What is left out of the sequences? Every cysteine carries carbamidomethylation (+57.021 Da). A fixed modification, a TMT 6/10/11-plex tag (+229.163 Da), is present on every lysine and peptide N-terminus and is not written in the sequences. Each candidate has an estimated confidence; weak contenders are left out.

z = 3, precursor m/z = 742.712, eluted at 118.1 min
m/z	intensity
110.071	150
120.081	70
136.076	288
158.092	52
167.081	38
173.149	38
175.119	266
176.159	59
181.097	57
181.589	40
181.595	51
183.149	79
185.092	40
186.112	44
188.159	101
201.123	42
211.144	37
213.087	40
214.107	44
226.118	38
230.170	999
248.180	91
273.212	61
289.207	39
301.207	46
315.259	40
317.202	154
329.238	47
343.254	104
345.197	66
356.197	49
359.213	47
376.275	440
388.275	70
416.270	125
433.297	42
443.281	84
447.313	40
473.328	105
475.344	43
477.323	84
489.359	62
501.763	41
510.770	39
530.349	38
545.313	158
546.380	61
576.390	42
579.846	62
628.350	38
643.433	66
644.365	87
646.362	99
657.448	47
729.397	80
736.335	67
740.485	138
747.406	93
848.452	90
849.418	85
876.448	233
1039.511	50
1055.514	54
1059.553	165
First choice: LSDTTEYQPILSSYSHR (99%)
Chemical formula: C95[13C]4H153N24[15N]O33
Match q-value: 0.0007
Measured neutral mass: 2225.114 Da
Identified fragments:
- 110.071: immonium H
- 136.076: immonium Y
- 158.092: y1-NH3
- 175.119: y1
- 230.170: whole tag
- 315.259: a1
- 343.254: b1
- 545.313: b3
- 628.350: b4-H2O
- 646.362: b4
- 729.397: b5-H2O
- 736.335: y6
- 747.406: b5
- 848.452: a6
- 849.418: y7
- 876.448: b6
- 1039.511: b7
- 1059.553: y9
Another precursor seems to contribute: SVPMVPPGIK, charge 2, m/z 741.96; its peaks: y1 376.275, b2 416.270, y2 489.359, y3 546.380, y4 643.433, b4 644.365, y5 740.485

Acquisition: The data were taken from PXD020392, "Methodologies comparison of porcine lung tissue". The analysed material came from Sus scrofa domesticus. Experimental condition: material: lung tissue; tmt mix: control and hydrogen sulfide inhalation lung samples; fraction: fraction 4. enzyme=trypsin. Instrument = Orbitrap Fusion Lumos; fragmentation = HCD.